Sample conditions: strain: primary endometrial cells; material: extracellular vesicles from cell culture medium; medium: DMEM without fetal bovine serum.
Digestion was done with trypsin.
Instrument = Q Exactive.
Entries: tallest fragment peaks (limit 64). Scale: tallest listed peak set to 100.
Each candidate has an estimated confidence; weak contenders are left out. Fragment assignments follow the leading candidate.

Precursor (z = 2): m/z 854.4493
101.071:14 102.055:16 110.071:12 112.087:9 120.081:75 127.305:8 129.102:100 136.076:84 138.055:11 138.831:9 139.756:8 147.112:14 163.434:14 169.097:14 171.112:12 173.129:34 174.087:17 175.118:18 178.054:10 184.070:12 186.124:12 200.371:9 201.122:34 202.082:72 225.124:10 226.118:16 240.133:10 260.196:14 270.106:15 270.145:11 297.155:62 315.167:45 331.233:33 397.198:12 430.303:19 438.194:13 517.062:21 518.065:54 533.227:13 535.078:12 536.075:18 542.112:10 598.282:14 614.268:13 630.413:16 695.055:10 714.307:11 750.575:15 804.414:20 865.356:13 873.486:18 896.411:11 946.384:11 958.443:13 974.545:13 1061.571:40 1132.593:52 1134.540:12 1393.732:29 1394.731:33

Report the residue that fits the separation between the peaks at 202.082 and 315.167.
With a residue mass of 113.084, leucine or isoleucine (L/I) matches the gap of 113.085.

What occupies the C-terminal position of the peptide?
Residue: lysine (K).

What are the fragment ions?
147.11 y1 +K; 260.20 y2 +L; 331.23 y3 +A; 430.30 y4 +V; 630.41 y6 +TV; 974.55 y9 +TQD; 1061.57 y10 +S; 1393.73 y14; 202.08 b2 +NS; 315.17 b3 +L; 129.10 y1-H2O; 184.07 b2-H2O; 297.16 b3-H2O; 174.09 a2; 101.07 immonium Q; 120.08 immonium F; 1394.73 y14 M+1

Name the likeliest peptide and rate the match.
  NSLGGFASTQDTVVALK (99%)